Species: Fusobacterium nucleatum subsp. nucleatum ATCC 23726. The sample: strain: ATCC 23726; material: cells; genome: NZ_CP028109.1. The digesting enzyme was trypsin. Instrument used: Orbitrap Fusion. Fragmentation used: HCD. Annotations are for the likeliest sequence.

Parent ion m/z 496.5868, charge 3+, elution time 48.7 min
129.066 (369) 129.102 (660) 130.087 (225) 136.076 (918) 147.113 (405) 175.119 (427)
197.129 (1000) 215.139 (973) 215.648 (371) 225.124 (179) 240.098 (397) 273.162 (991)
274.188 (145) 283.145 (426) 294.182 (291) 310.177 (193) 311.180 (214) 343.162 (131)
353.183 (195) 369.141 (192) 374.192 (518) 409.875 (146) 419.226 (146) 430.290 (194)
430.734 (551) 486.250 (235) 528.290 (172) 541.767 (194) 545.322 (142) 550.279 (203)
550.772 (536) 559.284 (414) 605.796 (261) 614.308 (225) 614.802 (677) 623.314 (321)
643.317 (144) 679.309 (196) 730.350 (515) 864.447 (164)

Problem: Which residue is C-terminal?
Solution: R (arginine).

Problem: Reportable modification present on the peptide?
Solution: The answer is no.

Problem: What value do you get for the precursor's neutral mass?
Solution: Neutral mass = 3 × (m/z − 1.00728) = 1486.739 Da.

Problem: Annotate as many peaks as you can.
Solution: {"175.119": "y1 +R", "274.188": "y2 +V", "430.290": "y3 +R", "215.648": "y3++", "545.322": "y4 +D", "273.162": "y4++", "374.192": "y6++ +SD", "430.734": "y7++ +I", "559.284": "y9++ +QE", "623.314": "y10++ +Q", "528.290": "y4-NH3", "643.317": "y5-NH3", "730.350": "y6-NH3", "486.250": "y8-H2O++", "550.279": "y9-H2O++", "550.772": "y9-NH3++", "614.308": "y10-H2O++", "614.802": "y10-NH3++", "225.124": "b2-H2O", "353.183": "b3-H2O", "215.139": "a2"}

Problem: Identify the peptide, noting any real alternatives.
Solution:
- EIQQEISDDRVR	confident